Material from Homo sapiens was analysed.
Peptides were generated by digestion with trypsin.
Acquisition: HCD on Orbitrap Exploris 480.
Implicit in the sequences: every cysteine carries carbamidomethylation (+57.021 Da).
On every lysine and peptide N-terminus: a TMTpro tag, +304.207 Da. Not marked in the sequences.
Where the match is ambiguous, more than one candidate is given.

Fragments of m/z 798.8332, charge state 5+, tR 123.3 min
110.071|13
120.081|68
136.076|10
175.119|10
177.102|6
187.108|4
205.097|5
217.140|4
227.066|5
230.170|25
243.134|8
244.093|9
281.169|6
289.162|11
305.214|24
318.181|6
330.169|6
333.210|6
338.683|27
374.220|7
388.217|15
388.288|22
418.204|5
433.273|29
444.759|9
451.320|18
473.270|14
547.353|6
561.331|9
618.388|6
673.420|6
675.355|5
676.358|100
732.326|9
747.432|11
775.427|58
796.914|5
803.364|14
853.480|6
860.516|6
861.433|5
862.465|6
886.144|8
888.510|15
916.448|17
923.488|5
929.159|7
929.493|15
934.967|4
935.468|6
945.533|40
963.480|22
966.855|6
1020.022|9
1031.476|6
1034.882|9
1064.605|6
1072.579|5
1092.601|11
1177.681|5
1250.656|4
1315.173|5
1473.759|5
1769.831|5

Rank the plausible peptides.
QQDVLGFLEANKIGFEEKDIAANEENR
Probability correct: 99%

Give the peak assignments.
  676.36 b(3)
  120.08 immonium F
  775.43 b(4)
  945.53 b(6)
  433.27 b(1)
  305.21 intact tag
  963.48 y(14)^2
  916.45 y(8)
  888.51 b(5)
  929.49 y(19)^3 iso1
  803.36 y(7)
  289.16 y(2)
  747.43 a(4)
  1092.60 b(7)
  175.12 y(1)
  1020.02 y(15)^2
  244.09 int. QD
  732.33 y(6)
  1034.88 y(22)^3
  561.33 b(2)
  243.13 int. LE
  886.14 y(18)^3
  929.16 y(19)^3
  318.18 int. LGF
  935.47 y(13)^2 iso1
  618.39 int. ANK
  1064.61 a(7)
  860.52 a(5)
  966.86 y(20)^3
  547.35 int. NK
  177.10 int. GF-CO
  862.47 y(17)^3
  1031.48 y(9)
  861.43 y(12)^2
  796.91 y(11)^2
  1072.58 y(23)^3
  418.20 y(3)
  205.10 int. GF
  934.97 y(13)^2

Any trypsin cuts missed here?
Uncut after K12 and K18; total 2.